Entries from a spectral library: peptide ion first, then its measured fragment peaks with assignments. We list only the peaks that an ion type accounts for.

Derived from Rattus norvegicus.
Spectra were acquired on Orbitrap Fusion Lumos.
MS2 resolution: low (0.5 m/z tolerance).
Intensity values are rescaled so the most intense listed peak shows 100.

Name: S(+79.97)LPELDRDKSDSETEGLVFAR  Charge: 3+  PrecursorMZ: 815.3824
175.1 28 y1
183.1 17 b2-H3PO4
280.1 24 b3-H3PO4
393.2 18 y3
492.4 22 y4
605.4 19 y5
645.3 17 y6-NH3
662.4 100 y6
663.3 49 y6+i
669.1 14 b11²⁺
722.3 22 y19³⁺
791.4 34 y7
792.4 14 y7+i
892.4 37 y8
893.2 18 y8+i
960.6 15 y17-H2O²⁺
969.4 21 y17²⁺
1034.3 18 y18²⁺
1082.7 91 y19²⁺
1108.5 25 y10
1109.5 15 y10+i
1223.5 17 y11
1310.4 18 y12
Est. probability: 0.99

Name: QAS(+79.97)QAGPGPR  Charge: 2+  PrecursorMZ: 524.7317
157.0 12 y1-H2O
172.1 15 a2
175.1 12 y1
182.0 11 b2-H2O
183.1 13 b2-NH3
269.1 38 b3-H3PO4
272.1 14 y2
329.1 9 y3
426.2 53 y4
427.1 12 y4+i
483.2 100 y5
484.3 20 y5+i
554.2 60 y6
555.3 21 y6+i
605.2 12 b6-H2O
682.4 14 y7
751.3 28 y8-H3PO4
822.4 19 y9-H3PO4
Est. probability: 0.99